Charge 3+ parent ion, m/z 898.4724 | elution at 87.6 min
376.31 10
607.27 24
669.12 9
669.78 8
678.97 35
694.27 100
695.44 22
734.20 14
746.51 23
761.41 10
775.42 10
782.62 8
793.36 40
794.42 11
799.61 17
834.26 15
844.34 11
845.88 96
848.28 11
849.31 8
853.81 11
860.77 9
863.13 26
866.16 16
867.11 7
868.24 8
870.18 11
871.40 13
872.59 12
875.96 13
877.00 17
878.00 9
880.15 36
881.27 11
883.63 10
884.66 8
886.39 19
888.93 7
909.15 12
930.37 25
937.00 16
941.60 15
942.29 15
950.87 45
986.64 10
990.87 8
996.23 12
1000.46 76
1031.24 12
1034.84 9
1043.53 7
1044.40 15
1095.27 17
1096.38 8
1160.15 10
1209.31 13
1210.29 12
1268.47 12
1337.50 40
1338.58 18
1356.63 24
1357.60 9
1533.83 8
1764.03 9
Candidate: [+229.1629]-LGTNMYSVNQPVETHVSGSSK[+229.1629]
Confidence: 99%
Calculated mass: 2692.3896 Da | Matched intensity: 44% | Protein match: Protein OSCP1 (OSCP1, Q8WVF1) | Measured neutral mass: 2692.395 Da
Annotated peaks:
376.31: y1
607.27: y4
669.12: b10(2+)
678.97: y11(2+)
694.27: y5
695.44: y5 isotope
775.42: y6-18
793.36: y6
794.42: y6 isotope
930.37: y7
950.87: b15(2+)
1000.46: b16(2+)
1044.40: b17(2+)
1337.50: b10
1338.58: b10 isotope
1356.63: y11
1357.60: y11 isotope
1533.83: b12

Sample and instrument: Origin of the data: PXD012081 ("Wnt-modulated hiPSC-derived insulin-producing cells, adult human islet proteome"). The sample was obtained from Homo sapiens. Conditions of this sample: run type: fraction series; material: hiPSC-derived pancreatic endocrine cells and adult pancreatic islets (mixed in TMT pool); extract: basic pH reversed-phase peptide fraction. Protease: trypsin. The peptide ions were fragmented by CID; the mass spectrometer was Orbitrap Fusion. The fragment scans are low resolution (about ±0.5 m/z).